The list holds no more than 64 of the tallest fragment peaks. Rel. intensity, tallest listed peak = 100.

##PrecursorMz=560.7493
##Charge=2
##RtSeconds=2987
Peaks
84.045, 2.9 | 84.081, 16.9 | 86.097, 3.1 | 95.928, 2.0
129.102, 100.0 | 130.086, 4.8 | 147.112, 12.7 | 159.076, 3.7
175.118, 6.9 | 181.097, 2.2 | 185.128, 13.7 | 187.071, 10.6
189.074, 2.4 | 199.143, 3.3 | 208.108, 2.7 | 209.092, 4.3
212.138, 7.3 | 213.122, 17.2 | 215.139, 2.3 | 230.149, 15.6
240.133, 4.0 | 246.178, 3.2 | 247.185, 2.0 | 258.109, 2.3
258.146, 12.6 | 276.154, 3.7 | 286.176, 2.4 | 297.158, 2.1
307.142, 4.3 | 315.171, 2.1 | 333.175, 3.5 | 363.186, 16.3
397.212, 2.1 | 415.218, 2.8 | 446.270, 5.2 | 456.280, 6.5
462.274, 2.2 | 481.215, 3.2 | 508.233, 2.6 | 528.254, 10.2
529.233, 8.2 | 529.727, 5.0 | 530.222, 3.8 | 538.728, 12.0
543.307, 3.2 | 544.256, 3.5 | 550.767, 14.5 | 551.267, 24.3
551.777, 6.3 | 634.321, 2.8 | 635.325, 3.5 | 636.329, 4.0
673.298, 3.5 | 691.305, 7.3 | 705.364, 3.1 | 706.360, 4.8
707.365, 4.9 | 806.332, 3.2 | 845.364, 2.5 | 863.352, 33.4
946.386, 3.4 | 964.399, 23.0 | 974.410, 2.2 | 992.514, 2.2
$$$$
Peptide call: (+57.02)-VTGDEPGTC(+57.02)K 80%; something else 20%
Precursor neutral mass: 1119.484 Da
Assigned peaks: 84.045 imm E-18, 84.081 imm K-17, 129.102 a1, 130.086 y1-17, 147.112 y1, 159.076 internal TG, 230.149 a2, 240.133 b2-18, 258.146 b2, 297.158 b3-18, 307.142 y2, 544.256 y5-18, 673.298 y6-18, 691.305 y6, 806.332 y7, 863.352 y8, 946.386 y9-18, 964.399 y9

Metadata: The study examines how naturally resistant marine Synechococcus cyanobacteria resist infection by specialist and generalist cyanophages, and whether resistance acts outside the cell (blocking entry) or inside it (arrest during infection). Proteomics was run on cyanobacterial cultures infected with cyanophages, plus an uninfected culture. Recorded for this sample: organism: Synechococcus; treatment: cyanophage infection. Proteolytic enzyme: trypsin. Peptides were fragmented with HCD and the spectra were recorded on Q Exactive.